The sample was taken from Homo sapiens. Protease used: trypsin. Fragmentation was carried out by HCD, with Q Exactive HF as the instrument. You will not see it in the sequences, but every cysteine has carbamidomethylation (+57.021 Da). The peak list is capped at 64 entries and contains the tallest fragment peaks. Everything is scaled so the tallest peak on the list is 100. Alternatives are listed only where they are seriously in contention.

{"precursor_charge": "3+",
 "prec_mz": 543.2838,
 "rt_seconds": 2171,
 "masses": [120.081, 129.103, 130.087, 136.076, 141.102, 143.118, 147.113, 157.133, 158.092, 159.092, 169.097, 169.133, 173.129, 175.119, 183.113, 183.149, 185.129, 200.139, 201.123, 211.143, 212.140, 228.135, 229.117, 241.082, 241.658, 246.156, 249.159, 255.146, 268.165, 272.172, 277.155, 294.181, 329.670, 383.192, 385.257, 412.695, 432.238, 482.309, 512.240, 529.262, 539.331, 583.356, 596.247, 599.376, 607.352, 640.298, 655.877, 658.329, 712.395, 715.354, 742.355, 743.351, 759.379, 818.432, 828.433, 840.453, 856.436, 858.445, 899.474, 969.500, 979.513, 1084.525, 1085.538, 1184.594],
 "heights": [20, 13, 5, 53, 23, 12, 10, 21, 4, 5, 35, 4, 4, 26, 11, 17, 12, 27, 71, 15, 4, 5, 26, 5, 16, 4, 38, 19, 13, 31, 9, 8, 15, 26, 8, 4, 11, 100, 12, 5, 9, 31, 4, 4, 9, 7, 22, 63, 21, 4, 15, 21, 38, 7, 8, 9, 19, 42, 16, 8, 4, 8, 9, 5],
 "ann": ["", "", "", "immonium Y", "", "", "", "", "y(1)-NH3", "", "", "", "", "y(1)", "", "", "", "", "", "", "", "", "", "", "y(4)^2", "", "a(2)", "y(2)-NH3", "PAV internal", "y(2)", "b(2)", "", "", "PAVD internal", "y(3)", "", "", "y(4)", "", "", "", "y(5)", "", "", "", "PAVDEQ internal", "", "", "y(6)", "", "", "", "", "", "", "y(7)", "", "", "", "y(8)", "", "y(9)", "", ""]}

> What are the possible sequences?
LYPAVDEQETPLPR
Estimated confidence: confident, 99%

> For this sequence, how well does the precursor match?
The mass error is +2.6 ppm, as the calculated m/z is 543.2824.

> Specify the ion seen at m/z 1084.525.
You are looking at y(9) at m/z 1084.525, which corresponds to the last 9 residues (DEQETPLPR), charge 1+.

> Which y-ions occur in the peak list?
y1, y2, y3, y4, y5, y6, y7, y8 and y9.

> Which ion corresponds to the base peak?
m/z 482.309 corresponds to y(4), i.e. the last 4 residues (PLPR), charge 1+.